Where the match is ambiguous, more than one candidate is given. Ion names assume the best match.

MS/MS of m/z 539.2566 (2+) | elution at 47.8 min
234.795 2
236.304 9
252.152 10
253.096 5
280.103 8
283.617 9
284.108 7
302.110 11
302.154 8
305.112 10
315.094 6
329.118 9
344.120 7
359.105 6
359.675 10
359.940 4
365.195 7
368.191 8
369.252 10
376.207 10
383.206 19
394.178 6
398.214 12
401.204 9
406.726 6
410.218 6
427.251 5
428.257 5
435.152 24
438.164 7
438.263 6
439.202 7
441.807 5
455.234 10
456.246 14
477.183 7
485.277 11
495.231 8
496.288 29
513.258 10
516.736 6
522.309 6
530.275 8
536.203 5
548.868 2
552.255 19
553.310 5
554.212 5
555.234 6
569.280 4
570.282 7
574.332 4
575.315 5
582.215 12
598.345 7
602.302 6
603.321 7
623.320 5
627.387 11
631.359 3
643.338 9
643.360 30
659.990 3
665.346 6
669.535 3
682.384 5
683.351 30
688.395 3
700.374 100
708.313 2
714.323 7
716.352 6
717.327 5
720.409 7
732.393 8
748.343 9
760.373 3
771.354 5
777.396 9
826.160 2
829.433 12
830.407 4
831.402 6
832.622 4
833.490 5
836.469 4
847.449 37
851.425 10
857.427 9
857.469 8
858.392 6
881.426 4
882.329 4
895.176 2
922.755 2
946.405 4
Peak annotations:
- y6, 700.374
- y7, 847.449
- y5, 643.360
- y6-NH3, 683.351
- y4, 496.288
- b4, 435.152
- y3, 383.206
- b5, 582.215
- y3-H2O, 365.195
- y7-NH3, 830.407
- b8, 946.405
Candidates:
  DDFGFIHNL, probability 0.99
Modified residues: none; Formula: C50H68N12O15; Mass error: +5.5 ppm; Bond coverage: 6 of 8; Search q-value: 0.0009; Protein's organism: Caulobacter vibrioides; Neutral mass: 1076.499 Da; Cleavage: one end was not made by the enzyme

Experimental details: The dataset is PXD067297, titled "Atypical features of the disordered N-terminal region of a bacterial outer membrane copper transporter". The sample was taken from Caulobacter vibrioides NA1000. Sample details: strain: NA1000; medium: PYE. Enzyme used for proteolysis: trypsin. Source instrument: timsTOF Pro.